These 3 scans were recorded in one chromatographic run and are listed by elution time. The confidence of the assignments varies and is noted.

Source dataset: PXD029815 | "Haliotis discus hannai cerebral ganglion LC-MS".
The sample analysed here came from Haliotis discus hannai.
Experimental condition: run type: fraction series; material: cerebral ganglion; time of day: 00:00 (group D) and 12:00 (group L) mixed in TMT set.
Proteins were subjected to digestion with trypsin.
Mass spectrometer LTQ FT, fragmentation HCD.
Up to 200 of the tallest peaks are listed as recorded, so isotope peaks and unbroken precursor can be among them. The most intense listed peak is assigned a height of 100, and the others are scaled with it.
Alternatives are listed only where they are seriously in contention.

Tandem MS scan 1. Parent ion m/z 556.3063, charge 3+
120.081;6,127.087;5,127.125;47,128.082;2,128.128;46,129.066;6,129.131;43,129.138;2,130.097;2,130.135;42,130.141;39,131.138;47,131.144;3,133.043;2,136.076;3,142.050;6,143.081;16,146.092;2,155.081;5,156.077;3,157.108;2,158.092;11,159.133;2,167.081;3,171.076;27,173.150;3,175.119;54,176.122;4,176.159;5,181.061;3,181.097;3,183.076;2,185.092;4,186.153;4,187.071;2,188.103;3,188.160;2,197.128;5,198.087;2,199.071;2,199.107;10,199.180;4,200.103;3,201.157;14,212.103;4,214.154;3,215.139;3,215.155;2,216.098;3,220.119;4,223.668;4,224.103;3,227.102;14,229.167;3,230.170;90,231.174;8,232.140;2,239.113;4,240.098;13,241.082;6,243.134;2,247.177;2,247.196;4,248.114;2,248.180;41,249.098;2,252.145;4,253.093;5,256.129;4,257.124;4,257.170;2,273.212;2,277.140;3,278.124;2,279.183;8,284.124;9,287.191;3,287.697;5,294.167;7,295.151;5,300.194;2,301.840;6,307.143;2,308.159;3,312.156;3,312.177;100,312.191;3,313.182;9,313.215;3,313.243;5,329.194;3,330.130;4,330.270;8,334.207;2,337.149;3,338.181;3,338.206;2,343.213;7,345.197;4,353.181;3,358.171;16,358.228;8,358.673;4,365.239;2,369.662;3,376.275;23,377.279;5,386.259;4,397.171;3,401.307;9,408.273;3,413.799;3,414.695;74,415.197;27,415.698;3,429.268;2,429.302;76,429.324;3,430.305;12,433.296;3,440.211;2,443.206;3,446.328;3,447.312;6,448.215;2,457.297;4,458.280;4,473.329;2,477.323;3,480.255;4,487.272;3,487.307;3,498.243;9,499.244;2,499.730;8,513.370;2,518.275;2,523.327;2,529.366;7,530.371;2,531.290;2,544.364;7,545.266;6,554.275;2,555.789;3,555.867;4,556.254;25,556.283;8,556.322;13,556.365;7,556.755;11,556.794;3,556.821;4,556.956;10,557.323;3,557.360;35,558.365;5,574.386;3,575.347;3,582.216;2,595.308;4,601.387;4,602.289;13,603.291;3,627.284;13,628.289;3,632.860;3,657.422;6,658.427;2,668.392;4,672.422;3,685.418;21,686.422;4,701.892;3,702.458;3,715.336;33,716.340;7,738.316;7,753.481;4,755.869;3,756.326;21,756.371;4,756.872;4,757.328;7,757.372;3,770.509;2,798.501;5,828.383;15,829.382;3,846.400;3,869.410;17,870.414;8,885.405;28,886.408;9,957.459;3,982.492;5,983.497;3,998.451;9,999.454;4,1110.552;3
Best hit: K[TMT6plex]AQQLIEEADHR [0.95]
Cleavages seen: 9 of 11
Assigned peaks: 312.18 y2; 230.17 intact tag; 429.30 b2; 175.12 y1; 131.14 tag reporter; 127.13 tag reporter; 128.13 tag reporter; 129.13 tag reporter; 130.14 tag reporter; 130.14 tag reporter; 756.33 y6; 685.42 b4; 869.41 y7; 627.28 y5; 430.31 b2 M+1; 158.09 y1-NH3; 313.18 y2 M+1; 401.31 a2; 498.24 y4; 231.17 intact tag M+1; 870.41 y7 M+1; 279.18 b3(2+); 330.27 a1; 294.17 y2-H2O; 757.33 y6 M+1; 738.32 y6-H2O; 343.21 b4(2+); 529.37 a3; 657.42 a4; 982.49 y8; 798.50 b5; 295.15 y2-NH3; 686.42 b4 M+1; 668.39 b4-NH3; 330.13 int EEA; 176.12 y1 M+1; 983.50 y8 M+1; 131.14 tag reporter; 628.29 y5 M+1; 369.66 y6-H2O(2+); 1110.55 y9; 770.51 a5; 530.37 a3 M+1; 499.24 y4 M+1; 215.16 b2(2+); 129.14 tag reporter; 157.11 y1-H2O; 334.21 b4-H2O(2+); 658.43 a4 M+1

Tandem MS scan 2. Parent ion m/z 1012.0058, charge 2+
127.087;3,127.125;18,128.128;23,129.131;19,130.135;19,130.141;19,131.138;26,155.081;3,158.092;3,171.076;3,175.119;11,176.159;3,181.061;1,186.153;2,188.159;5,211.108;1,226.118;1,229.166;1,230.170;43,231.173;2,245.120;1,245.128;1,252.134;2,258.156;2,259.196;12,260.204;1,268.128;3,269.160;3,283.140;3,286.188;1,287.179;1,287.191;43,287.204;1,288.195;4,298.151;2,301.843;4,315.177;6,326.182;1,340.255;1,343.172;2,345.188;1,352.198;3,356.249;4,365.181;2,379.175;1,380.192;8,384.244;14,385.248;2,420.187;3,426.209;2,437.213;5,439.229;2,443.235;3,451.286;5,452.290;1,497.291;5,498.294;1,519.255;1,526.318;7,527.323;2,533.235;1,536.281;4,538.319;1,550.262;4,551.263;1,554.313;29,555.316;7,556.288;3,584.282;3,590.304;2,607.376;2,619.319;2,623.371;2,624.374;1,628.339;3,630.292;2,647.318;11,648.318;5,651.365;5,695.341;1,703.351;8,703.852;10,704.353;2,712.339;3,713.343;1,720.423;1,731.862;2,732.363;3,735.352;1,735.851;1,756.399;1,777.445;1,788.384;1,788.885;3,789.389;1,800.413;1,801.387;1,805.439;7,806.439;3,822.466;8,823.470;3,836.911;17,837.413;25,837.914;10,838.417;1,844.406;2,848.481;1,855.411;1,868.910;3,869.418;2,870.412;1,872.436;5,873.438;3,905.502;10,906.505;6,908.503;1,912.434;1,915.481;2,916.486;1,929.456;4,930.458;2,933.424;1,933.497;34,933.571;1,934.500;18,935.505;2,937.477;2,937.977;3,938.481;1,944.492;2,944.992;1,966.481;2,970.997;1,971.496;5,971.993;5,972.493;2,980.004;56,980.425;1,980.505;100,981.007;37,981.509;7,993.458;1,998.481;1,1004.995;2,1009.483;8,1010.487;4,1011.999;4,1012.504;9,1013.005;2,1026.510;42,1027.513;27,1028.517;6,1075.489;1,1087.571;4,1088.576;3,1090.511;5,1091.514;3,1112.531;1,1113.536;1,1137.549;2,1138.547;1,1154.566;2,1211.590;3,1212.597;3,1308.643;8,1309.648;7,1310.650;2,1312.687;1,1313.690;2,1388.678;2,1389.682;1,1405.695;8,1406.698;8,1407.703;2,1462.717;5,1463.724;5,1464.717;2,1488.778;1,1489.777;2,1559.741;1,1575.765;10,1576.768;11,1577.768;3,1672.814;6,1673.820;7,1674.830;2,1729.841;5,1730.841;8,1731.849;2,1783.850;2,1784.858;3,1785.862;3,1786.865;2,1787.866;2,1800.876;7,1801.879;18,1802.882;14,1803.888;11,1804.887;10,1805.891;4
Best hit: [TMT6plex]-GPP[Oxidation]GPPGQPGPQGFQGM[Oxidation]R [0.50]; else [TMT6plex]-GPP[Oxidation]GPPGQPGP[Oxidation]QGFQGMR [0.15]; else [TMT6plex]-GPP[Oxidation]GPPGQP[Oxidation]GPQGFQGMR [0.10]
Assigned peaks (best match): 980.51 precursor-CH4SO(2+) M+1; 980.00 precursor-CH4SO(2+); 287.19 b1; 230.17 intact tag; 1026.51 y10-CH4SO; 981.01 precursor-CH4SO(2+) M+2; 933.50 b8; 554.31 b4; 1027.51 y10-CH4SO M+1; 131.14 tag reporter; 837.41 y17-CH4SO(2+) M+1; 128.13 tag reporter; 130.14 tag reporter; 130.14 tag reporter; 129.13 tag reporter; 127.13 tag reporter; 934.50 b8 M+1; 836.91 y17-CH4SO(2+); 384.24 b2; 259.20 a1; 175.12 y1; 1576.77 y16-CH4SO M+1; 905.50 a8; 703.85 y14-CH4SO(2+) M+1; 1575.77 y16-CH4SO; 837.91 y17-CH4SO(2+) M+2; 1012.50 precursor(2+) M+1; 1308.64 y13-CH4SO; 703.35 y14-CH4SO(2+); 1405.70 y14-CH4SO; 1406.70 y14-CH4SO M+1; 380.19 int PPGQ; 1673.82 y17-CH4SO M+1; 1309.65 y13-CH4SO M+1; 981.51 precursor-CH4SO(2+) M+3; 526.32 a4; 555.32 b4 M+1; 805.44 b7; 1028.52 y10-CH4SO M+2; 906.51 a8 M+1; 315.18 y3-CH4SO; 1672.81 y17-CH4SO; 872.44 y8-CH4SO; 1462.72 y15-CH4SO; 497.29 b3; 1463.72 y15-CH4SO M+1; 437.21 int PGQPG; 1090.51 y10; 651.37 b5; 1012.00 precursor(2+); 1087.57 b10; 929.46 y9-CH4SO; 356.25 a2; 288.20 b1 M+1; 550.26 int P[Oxidation]GPPGQ; 283.14 int PGQ; 1091.51 y10 M+1; 1212.60 y12-CH4SO M+1; 443.24 y4-CH4SO; 268.13 int PP[Oxidation]G; 158.09 y1-NH3; 868.91 y17(2+); 1577.77 y16-CH4SO M+2; 1211.59 y12-CH4SO; 584.28 int PGPQGF; 1088.58 b10 M+1; 873.44 y8-CH4SO M+1; 806.44 b7 M+1; 935.51 b8 M+2; 231.17 intact tag M+1; 1013.01 precursor(2+) M+2; 590.30 y5-CH4SO; 1674.83 y17-CH4SO M+2; 385.25 b2 M+1; 252.13 int GPP; 869.42 y17(2+) M+1; 915.48 b8-H2O; 623.37 a5; 1310.65 y13-CH4SO M+2; 1407.70 y14-CH4SO M+2; 1154.57 y11-CH4SO; 1464.72 y15-CH4SO M+2; 704.35 y14-CH4SO(2+) M+2; 1313.69 b12 M+1; 365.18 int PP[Oxidation]GP; 527.32 a4 M+1; 258.16 y2-CH4SO; 930.46 y9-CH4SO M+1; 735.85 y14(2+) M+1; 838.42 y17-CH4SO(2+) M+3; 519.26 int PP[Oxidation]GPPG; 777.45 a7; 993.46 y9; 1312.69 b12; 624.37 a5 M+1; 916.49 b8-H2O M+1; 735.35 y14(2+); 498.29 b3 M+1; 551.26 int P[Oxidation]GPPGQ M+1; 379.18 y3

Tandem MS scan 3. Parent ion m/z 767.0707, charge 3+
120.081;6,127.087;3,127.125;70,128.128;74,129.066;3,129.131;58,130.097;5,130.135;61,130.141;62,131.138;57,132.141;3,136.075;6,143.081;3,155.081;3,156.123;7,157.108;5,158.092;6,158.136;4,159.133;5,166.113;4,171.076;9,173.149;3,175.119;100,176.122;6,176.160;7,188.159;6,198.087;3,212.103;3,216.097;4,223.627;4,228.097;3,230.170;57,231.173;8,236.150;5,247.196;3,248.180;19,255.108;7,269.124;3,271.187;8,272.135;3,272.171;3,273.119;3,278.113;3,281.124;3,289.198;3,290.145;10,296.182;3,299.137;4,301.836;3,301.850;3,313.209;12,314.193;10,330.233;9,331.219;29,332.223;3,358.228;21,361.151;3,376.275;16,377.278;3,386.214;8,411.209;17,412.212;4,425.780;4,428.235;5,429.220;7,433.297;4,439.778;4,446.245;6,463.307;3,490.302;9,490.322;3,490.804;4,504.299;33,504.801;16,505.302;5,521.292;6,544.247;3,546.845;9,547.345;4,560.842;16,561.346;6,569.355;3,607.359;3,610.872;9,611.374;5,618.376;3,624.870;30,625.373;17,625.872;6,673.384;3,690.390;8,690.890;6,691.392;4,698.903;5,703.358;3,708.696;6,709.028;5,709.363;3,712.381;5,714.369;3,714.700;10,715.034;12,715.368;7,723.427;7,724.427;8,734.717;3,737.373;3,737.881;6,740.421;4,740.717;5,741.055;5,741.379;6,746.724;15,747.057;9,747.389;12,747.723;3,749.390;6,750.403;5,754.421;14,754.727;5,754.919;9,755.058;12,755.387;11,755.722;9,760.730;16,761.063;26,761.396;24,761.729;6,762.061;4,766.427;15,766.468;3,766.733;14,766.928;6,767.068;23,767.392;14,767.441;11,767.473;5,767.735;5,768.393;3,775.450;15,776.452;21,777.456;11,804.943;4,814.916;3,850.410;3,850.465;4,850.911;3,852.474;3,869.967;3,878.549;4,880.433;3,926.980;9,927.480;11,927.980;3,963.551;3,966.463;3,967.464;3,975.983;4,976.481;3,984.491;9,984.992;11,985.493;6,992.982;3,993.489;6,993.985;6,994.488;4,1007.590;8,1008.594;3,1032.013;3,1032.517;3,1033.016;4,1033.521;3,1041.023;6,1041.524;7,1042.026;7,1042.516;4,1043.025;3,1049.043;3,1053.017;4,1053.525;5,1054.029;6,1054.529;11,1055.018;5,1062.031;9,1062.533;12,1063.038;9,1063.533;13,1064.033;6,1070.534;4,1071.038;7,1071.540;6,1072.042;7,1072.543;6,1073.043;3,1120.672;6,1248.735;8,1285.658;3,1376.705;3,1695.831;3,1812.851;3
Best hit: [TMT6plex]-QYK[TMT6plex]EIQMQTEDDRR picked at isotope +1 [0.99]
Cleavages seen: 12 of 13
Assigned peaks: 175.12 y1; 128.13 tag reporter; 127.13 tag reporter; 130.14 tag reporter; 130.14 tag reporter; 129.13 tag reporter; 230.17 intact tag; 131.14 tag reporter; 504.30 b4(2+); 624.87 b6(2+); 331.22 y2; 761.06 precursor-NH3(3+); 761.40 precursor-NH3(3+) M+1; 767.07 precursor(3+) M+1; 358.23 b1; 625.37 b6(2+) M+1; 504.80 b4(2+) M+1; 760.73 precursor-H2O(3+); 560.84 b5(2+); 766.73 precursor(3+); 754.42 b8(2+); 1063.53 b13(2+) M+2; 1062.53 b13(2+); 313.21 y2-H2O; 984.99 b12(2+) M+1; 927.48 b11(2+) M+1; 314.19 y2-NH3; 984.49 b12(2+); 926.98 b11(2+); 1063.04 b13(2+) M+1; 754.92 b8(2+) M+1; 330.23 a1; 231.17 intact tag M+1; 1007.59 b4; 690.39 b7(2+); 1248.74 b6; 429.22 y3-NH3; 521.29 b2; 136.08 imm. Y; 985.49 b12(2+) M+2; 176.12 y1 M+1; 1064.03 b13(2+) M+3; 690.89 b7(2+) M+1; 446.25 y3; 158.09 y1-NH3; 1120.67 b5; 561.35 b5(2+) M+1; 761.73 precursor-NH3(3+) M+2; 625.87 b6(2+) M+2; 428.24 y3-H2O; 157.11 y1-H2O; 505.30 b4(2+) M+2; 223.63 y3(2+); 691.39 b7(2+) M+2; 762.06 precursor-NH3(3+) M+3; 975.98 b12-NH3(2+); 439.78 b3(2+); 878.55 b3; 166.11 y2(2+); 804.94 b9(2+); 1008.59 b4 M+1; 332.22 y2 M+1; 976.48 b12-NH3(2+) M+1; 544.25 y4-NH3; 272.14 y4-H2O(2+); 927.98 b11(2+) M+2; 361.15 int MQT; 132.14 tag reporter M+1